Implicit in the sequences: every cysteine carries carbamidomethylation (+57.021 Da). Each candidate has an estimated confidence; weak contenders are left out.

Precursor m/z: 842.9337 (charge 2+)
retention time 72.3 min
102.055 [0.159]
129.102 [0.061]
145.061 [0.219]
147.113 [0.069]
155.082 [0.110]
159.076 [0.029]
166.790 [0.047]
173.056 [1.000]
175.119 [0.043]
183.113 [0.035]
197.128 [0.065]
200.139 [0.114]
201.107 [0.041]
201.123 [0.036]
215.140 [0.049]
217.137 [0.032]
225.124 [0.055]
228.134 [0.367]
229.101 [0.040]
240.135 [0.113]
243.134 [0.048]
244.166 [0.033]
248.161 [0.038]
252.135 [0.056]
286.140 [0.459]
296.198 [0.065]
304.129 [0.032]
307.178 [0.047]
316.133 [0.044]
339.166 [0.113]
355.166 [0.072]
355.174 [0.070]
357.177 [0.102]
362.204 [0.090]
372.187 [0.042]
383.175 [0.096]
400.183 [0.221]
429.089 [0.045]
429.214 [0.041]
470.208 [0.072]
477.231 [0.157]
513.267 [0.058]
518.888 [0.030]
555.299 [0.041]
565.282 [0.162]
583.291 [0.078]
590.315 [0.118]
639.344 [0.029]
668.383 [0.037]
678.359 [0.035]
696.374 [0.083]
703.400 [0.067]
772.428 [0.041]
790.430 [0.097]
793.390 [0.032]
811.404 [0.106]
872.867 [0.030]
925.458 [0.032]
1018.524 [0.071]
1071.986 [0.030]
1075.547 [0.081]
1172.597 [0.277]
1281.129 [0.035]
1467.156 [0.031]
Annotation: y(1) (147.11), y(2) (248.16), y(3) (362.20), y(4) (477.23), y(5) (590.32), y(6) (703.40), y(7) (790.43), y(9) (1018.52), y(10) (1075.55), y(11) (1172.60), b(1) (173.06), b(2) (286.14), b(3) (400.18), b(4) (513.27), y(1)-H2O (129.10), y(7)-H2O (772.43), a(1) (145.06), a(3) (372.19), internal PG (155.08), internal SL-H2O (183.11), internal IN-CO (200.14), internal PM-CO (201.11), internal SL (201.12), internal IN (228.13), internal PM (229.10), internal PGP (252.14), internal PMS (316.13), internal PGPM (383.18), internal PMSL (429.21), internal PGPMS (470.21), internal PGPMSL (583.29), immonium E (102.06)
What it could be:
#1 (carb)-EINLPGPMSLIDNTK (prob. 99%)
PTMs: carbamylation on the N-terminus
Precursor error: +1.6 ppm
Bonds covered: 13 of 14
Protein's organism: Homo sapiens
Order taken from the database: P7-M8

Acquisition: Origin (species): Homo sapiens. Conditions of this sample: clinical group: histologically normal; time: adult; material: CD4+ T cells; extract: basic reversed-phase peptide fractionation; method: basic reversed-phase fractionation, LTQ Orbitrap Velos; fraction: 17. The experiment used HCD for fragmentation.